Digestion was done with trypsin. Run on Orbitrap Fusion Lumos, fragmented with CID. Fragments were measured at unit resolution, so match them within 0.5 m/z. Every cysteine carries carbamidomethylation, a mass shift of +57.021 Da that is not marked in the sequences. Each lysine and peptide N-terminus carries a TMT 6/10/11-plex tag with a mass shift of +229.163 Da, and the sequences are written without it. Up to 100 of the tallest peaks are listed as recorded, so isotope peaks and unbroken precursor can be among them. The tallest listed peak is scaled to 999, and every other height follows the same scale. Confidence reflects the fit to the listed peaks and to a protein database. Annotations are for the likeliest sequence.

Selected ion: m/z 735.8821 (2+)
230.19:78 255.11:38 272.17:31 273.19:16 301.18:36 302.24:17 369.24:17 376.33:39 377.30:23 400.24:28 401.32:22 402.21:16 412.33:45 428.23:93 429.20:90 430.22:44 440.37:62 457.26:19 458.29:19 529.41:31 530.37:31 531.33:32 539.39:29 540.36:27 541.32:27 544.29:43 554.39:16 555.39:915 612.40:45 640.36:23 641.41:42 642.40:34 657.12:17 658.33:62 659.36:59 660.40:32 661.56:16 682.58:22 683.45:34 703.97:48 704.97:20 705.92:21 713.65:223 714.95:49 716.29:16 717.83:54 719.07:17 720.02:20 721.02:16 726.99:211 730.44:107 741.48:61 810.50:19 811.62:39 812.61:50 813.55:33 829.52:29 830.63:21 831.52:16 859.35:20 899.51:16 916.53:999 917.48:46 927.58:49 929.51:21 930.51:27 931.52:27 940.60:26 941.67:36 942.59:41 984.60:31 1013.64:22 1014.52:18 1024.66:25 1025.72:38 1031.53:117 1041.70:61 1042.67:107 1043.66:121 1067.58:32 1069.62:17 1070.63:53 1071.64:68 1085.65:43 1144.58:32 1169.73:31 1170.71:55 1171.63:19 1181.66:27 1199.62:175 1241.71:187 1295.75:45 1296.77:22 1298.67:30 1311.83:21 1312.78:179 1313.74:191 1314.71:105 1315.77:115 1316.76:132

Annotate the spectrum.
  272.17 y2+
  544.29 y5+
  730.44 y6+
  916.53 y8+
  1031.53 y9+
  1144.58 y10+
  440.37 b2+
  555.39 b3+
  612.40 b4+
  741.48 b5+
  927.58 b6+
  984.60 b7+
  1085.65 b8+
  1199.62 b9+
  1067.58 b8-H2O+
  1181.66 b9-H2O+
  412.33 a2+
  726.99 precursor-H2O++
  917.48 y8+ iso1

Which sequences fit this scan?
- PLDGEWGTNPR 0.99

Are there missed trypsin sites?
No.